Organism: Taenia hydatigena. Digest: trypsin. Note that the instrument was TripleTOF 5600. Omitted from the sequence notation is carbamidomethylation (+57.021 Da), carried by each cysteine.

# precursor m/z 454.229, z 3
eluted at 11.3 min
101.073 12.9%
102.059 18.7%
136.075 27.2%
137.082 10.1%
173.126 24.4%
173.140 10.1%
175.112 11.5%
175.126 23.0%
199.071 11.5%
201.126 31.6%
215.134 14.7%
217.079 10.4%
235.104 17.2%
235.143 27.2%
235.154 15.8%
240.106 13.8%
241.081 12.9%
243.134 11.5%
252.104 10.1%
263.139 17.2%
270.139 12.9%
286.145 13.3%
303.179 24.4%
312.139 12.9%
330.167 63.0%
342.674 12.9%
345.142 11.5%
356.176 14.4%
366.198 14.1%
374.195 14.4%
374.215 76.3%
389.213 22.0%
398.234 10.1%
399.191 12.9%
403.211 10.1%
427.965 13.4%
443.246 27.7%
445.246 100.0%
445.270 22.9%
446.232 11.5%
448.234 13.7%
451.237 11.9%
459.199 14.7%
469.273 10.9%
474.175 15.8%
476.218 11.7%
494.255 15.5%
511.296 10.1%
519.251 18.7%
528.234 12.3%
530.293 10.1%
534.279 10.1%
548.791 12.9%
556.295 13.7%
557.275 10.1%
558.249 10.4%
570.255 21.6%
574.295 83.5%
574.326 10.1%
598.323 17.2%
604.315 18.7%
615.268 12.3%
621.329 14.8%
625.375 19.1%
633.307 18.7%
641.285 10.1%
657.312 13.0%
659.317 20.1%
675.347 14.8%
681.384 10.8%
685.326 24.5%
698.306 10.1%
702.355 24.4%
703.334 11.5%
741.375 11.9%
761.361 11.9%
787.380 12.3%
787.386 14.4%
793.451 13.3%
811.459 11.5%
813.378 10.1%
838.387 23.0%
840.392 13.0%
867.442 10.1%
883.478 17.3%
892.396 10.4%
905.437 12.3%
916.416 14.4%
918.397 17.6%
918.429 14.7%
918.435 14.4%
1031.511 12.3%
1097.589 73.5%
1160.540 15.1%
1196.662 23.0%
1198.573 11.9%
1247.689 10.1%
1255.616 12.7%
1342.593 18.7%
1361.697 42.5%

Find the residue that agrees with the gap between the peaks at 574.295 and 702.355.
The gap equals 128.060 and corresponds to glutamine (Q), which has a residue mass of 128.059.

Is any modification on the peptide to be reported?
No modifications to list.

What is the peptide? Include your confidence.
SLEISEQEAAQR - 99%

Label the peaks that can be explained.
173.126: a2
201.126: b2
286.145: y2-NH3
303.179: y2
330.167: b3
342.674: y6-H2O++
345.142: int(SEQ)
374.215: y3
443.246: b4
445.246: y4
557.275: y5-NH3
574.295: y5
659.317: b6
685.326: y6-NH3
702.355: y6
787.386: b7
813.378: y7-H2O
916.416: b8
918.429: y8
1031.511: y9
1160.540: y10
1255.616: y11-H2O

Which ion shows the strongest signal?
The peak at m/z 445.246 comes from y4, that is, the last 4 residues (AAQR), charge 1+.

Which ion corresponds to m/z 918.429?
Peak m/z 918.429 -> y8: the last 8 residues (SEQEAAQR), charge 1+.